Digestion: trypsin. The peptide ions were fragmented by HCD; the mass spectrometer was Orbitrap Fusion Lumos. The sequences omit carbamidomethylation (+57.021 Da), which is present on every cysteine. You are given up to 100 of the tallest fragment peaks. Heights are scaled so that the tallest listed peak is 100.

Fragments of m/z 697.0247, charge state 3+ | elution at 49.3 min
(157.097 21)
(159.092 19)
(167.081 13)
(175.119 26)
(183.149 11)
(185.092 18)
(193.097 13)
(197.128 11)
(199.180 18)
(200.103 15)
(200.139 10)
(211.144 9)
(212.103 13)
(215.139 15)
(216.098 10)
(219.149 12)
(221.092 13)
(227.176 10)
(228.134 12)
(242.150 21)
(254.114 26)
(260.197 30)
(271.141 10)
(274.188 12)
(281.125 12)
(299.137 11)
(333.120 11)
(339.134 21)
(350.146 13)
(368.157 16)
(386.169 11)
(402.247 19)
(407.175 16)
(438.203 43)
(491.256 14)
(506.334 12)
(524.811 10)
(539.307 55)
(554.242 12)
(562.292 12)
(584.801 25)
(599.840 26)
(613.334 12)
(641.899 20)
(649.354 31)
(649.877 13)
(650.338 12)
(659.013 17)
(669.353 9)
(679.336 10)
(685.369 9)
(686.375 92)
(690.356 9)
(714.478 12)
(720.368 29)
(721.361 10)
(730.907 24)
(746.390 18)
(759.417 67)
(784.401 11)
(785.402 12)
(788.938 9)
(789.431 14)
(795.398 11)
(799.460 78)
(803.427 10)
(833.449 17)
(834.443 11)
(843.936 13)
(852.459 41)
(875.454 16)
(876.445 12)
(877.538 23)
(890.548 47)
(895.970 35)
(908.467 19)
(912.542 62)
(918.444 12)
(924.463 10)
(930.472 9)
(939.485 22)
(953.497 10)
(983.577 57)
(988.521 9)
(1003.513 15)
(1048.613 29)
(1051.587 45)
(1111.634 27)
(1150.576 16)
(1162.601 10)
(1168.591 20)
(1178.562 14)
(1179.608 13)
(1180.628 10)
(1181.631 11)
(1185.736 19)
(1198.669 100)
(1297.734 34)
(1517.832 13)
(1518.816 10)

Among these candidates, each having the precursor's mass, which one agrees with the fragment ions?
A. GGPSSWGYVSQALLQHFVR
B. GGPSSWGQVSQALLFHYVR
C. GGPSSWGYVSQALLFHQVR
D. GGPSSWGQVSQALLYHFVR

Answer: C, GGPSSWGYVSQALLFHQVR.

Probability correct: 99%
Matched peaks: 157.097 internal-PS-CO; 159.092 W immonium; 167.081 internal-PS-H2O; 175.119 y1; 185.092 internal-PS; 193.097 internal-GY-CO; 199.180 internal-LL-CO; 200.103 internal-QA; 200.139 internal-QV-CO; 212.103 b3; 216.098 internal-SQ; 221.092 internal-GY; 227.176 internal-LL; 228.134 internal-QV; 271.141 a4; 274.188 y2; 281.125 b4-H2O; 299.137 b4; 368.157 b5-H2O; 386.169 b5; 402.247 y3; 407.175 internal-WGY; 539.307 y4; 554.242 b6-H2O; 599.840 y10 2+; 659.013 y17 3+; 669.353 y5-NH3; 686.375 y5; 730.907 y12 2+; 759.417 y13 2+; 799.460 y6; 843.936 y14-NH3 2+; 852.459 y14 2+; 895.970 y15 2+; 912.542 y7; 930.472 y16-H2O 2+; 939.485 y16 2+; 983.577 y8; 1111.634 y9; 1181.631 y10-NH3; 1198.669 y10; 1297.734 y11; 1517.832 y13